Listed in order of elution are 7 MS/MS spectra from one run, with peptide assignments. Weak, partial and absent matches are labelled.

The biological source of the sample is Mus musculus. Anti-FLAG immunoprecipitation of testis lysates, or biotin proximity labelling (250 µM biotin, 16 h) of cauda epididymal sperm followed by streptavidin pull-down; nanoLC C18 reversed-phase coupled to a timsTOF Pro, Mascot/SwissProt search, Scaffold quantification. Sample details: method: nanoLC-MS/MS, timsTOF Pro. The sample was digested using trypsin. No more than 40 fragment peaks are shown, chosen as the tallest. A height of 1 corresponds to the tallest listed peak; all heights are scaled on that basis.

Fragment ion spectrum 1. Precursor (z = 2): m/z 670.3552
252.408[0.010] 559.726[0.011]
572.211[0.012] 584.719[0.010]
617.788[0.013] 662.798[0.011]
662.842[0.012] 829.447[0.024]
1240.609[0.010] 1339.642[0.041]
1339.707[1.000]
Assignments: {"829.447": "y(9)", "1339.707": "parent"}
Peptide candidates: {"[+57.0215]-RAPEPTTAAAAAR": 0.25, "RAPE[+57.0215]PTTAAAAAR": 0.05}

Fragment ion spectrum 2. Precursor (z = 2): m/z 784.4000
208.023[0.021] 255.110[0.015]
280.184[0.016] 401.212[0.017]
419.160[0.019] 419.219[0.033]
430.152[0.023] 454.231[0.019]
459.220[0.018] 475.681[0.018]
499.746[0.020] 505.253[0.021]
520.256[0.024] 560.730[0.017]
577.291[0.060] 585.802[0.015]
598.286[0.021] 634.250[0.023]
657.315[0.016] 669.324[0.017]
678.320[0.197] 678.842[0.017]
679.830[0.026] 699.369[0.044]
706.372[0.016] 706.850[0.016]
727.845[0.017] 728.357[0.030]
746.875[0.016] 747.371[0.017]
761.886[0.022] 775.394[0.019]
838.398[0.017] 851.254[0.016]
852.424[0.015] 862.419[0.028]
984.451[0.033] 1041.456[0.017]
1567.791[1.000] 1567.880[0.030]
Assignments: {"419.219": "y(4)", "706.372": "y(7) +SVT", "984.451": "y(9) +DY", "678.320": "y(12)²⁺ +AD[+57.0215]K", "727.845": "y(13)²⁺ +V", "699.369": "b(6)", "862.419": "b(7) +Y", "401.212": "y(4)-H2O", "852.424": "y(8)-NH3", "669.324": "y(12)-H2O²⁺", "775.394": "parent-H2O²⁺"}
Peptide candidates: {"IVAD[+57.0215]KDYSVTANSK": 0.20, "IVADK[+57.0215]DYSVTANSK": 0.10}

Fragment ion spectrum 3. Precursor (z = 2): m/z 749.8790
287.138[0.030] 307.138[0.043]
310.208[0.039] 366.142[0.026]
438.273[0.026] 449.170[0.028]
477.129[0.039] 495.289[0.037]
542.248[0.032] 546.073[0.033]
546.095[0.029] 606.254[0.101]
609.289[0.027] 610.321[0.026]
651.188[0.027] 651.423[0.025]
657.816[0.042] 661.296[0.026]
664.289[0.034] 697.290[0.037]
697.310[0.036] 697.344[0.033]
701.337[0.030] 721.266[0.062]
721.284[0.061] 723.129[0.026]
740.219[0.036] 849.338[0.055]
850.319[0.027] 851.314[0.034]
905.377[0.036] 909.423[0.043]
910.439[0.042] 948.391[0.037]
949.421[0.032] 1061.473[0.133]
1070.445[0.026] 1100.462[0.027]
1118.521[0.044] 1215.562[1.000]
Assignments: {"307.138": "y(2) +C[+57.0215]K", "606.254": "y(5) +SPD", "721.284": "y(6) +N[+0.9840]", "849.338": "y(7) +Q", "948.391": "y(8) +V", "1061.473": "y(9) +I", "1118.521": "y(10) +G", "1215.562": "y(11) +P", "657.816": "y(12)²⁺ +V", "438.273": "b(5)", "495.289": "int PGIVQ", "610.321": "int PGIVQN[+0.9840]"}
Peptide candidates: {"AIVPGIVQN[+0.9840]SPDC[+57.0215]K": 0.98}

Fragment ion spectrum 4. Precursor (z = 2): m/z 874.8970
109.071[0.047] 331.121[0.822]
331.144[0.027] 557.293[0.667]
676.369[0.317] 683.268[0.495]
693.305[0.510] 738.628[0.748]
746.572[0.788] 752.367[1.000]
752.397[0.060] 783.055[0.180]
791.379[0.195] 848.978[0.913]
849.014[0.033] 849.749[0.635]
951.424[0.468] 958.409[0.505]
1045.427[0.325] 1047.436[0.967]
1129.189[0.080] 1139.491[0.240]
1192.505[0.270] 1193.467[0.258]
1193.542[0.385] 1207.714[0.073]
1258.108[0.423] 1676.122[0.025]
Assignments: {"958.409": "y(8)", "1045.427": "y(9) +S", "1192.505": "y(10) +F", "331.121": "b(3) +[+57.0215]-DAS", "557.293": "b(5) +IL", "791.379": "b(7) +FS", "951.424": "b(8) +C[+57.0215]"}
Peptide candidates: {"[+57.0215]-DASILFSC[+57.0215]EGPNPER": 0.35}

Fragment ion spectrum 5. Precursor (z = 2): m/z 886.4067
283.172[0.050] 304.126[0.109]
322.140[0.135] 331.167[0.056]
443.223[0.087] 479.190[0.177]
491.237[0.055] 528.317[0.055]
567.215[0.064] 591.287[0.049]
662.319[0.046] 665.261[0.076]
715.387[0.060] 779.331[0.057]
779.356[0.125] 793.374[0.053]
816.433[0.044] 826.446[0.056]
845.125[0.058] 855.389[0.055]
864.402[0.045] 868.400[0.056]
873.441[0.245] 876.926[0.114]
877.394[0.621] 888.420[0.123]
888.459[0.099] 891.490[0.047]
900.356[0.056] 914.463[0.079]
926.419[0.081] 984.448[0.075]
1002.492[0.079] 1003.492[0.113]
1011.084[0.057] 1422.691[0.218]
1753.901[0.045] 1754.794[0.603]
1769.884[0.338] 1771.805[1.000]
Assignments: {"715.387": "y(6)", "816.433": "y(7) +T", "873.441": "y(8) +G", "1002.492": "y(9) +E", "1422.691": "y(12) +FSW", "793.374": "y(13)²⁺ +Y", "479.190": "b(3)-H2O", "322.140": "a(2)", "877.394": "parent-H2O²⁺", "1771.805": "parent"}
Peptide candidates: {"[+57.0215]-EYFSWEGTFQHVGK": 0.25, "E[+57.0215]YFSWEGTFQHVGK": 0.15}

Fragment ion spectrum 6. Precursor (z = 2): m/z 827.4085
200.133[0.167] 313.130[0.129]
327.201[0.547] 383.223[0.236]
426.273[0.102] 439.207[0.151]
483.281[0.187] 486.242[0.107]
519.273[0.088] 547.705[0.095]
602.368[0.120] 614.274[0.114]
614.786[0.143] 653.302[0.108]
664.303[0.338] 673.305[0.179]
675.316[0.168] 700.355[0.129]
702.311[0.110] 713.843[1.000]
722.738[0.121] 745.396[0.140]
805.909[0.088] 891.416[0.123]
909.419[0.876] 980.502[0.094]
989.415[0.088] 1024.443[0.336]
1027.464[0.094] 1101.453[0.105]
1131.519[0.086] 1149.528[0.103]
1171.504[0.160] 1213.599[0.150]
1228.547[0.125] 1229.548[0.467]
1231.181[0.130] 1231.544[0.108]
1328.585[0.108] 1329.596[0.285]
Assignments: {"675.316": "y(5)", "909.419": "y(7) +PH", "1024.443": "y(8) +D", "1171.504": "y(9) +F", "1228.547": "y(10) +G", "614.786": "y(10)²⁺", "664.303": "y(11)²⁺ +V", "713.843": "y(12)²⁺ +V", "327.201": "b(3) +[+57.0215]-AVV", "426.273": "b(4) +V", "745.396": "b(7) +GFD", "1213.599": "b(11)", "891.416": "y(7)-H2O"}
Peptide candidates: {"[+57.0215]-AVVVGFDPHFSYMK": 0.70}

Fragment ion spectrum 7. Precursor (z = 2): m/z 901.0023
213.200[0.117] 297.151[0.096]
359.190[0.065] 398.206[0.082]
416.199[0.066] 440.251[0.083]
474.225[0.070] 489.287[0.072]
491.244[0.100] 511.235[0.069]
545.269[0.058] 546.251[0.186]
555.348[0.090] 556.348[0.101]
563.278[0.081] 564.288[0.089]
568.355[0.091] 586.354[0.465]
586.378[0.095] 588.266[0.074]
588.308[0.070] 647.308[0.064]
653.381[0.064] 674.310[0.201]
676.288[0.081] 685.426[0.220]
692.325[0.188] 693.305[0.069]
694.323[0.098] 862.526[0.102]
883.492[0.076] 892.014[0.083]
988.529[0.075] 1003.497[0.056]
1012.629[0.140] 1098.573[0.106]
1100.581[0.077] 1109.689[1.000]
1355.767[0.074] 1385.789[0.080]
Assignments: {"586.354": "y(5)", "685.426": "y(6) +V", "1012.629": "y(9) +LTL", "1109.689": "y(10) +P", "555.348": "y(10)²⁺", "1385.789": "y(12) +FE", "563.278": "b(5)", "692.325": "b(6) +E", "1003.497": "b(9) +PLT", "359.190": "y(3)-NH3", "568.355": "y(5)-H2O", "297.151": "b(3)-H2O", "398.206": "b(4)-H2O", "545.269": "b(5)-H2O", "674.310": "b(6)-H2O", "1098.573": "b(10)-H2O", "892.014": "parent-H2O²⁺", "440.251": "int PIQT", "491.244": "int LTFE"}
Peptide candidates: {"[+57.0215]-GSLTFEPLTLVPIQTK": 0.30}